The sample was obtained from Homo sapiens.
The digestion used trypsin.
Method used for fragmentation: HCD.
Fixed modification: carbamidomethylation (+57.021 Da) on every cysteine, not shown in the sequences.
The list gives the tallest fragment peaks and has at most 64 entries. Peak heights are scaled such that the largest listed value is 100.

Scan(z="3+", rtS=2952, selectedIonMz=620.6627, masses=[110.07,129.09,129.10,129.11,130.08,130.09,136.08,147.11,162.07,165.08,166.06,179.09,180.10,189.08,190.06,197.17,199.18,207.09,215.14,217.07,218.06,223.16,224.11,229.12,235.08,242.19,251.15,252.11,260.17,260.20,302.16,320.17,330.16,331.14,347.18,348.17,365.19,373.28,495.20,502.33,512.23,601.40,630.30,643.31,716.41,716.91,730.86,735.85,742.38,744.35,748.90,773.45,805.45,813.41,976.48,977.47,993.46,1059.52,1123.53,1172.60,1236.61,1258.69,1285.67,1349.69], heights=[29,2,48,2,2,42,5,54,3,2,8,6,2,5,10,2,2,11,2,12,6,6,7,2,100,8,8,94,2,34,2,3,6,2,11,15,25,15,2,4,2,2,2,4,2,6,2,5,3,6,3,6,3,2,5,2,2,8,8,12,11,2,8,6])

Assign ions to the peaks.
110.07 (immonium H), 129.10 (y1-H2O), 129.11 (immonium R), 130.09 (y1-NH3), 136.08 (immonium Y), 147.11 (y1), 223.16 (int HL-CO), 224.11 (a2), 229.12 (int EV), 235.08 (b2-NH3), 242.19 (y2-H2O), 251.15 (int HL), 252.11 (b2), 260.20 (y2), 347.18 (b3-H2O), 348.17 (b3-NH3), 365.19 (b3), 373.28 (y3), 495.20 (b4-NH3), 502.33 (y4), 512.23 (b4), 601.40 (y5), 630.30 (b10++), 735.85 (b12-NH3++), 744.35 (b12++)

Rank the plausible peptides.
1) NHLM[Oxidation]YAVREEVEILK (very high)

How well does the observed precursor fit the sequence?
Referenced to the computed m/z of 620.6610, the error is +2.8 ppm.

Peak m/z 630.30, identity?
The peak at m/z 630.30 is the ion b10++, which here means the first 10 residues (NHLMYAVREE), charge 2+.